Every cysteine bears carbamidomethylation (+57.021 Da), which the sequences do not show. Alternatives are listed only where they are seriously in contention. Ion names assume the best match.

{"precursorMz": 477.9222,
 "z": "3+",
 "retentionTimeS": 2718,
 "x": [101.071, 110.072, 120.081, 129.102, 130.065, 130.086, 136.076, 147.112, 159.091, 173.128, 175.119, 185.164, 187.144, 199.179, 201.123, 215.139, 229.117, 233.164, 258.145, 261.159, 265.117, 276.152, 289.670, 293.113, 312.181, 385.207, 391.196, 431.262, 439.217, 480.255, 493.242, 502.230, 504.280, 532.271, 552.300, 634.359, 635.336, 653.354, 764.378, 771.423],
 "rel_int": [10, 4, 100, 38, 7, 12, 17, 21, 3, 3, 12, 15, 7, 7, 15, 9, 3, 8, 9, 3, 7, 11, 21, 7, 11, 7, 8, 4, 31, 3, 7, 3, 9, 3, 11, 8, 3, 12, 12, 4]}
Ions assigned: imm Q at 101.071, imm F at 120.081, y1-H2O at 129.102, y1-NH3 at 130.086, imm Y at 136.076, y1 at 147.112, internal TI-CO at 187.144, internal DI-CO at 201.123, internal TI at 215.139, internal DI at 229.117, internal IF-CO at 233.164, y2-H2O at 258.145, internal IF at 261.159, internal YE-CO at 265.117, y2 at 276.152, internal YE at 293.113, b3 at 391.196, y3 at 439.217, b4 at 504.280, y4 at 552.300, y5-H2O at 635.336, y5 at 653.354, y6-NH3 at 764.378
Peptide: FKDIFQTIYEK, probability 99%
PTMs: none
Elemental formula: C69H102N14O19
Theoretical neutral mass: 1430.7446 Da
Precursor mass error: +0.1 ppm
Protein match: isocitrate dehydrogenase (NADP(+)) (TGGT1_266760, A0A125YV84)
Residues: 400-410
Observed mass: 1430.745 Da

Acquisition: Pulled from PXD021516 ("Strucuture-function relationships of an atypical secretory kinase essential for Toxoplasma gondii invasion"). The sample material stems from Toxoplasma gondii GT1. The peptides result from digestion with trypsin. Instrument for these spectra: Q Exactive Plus.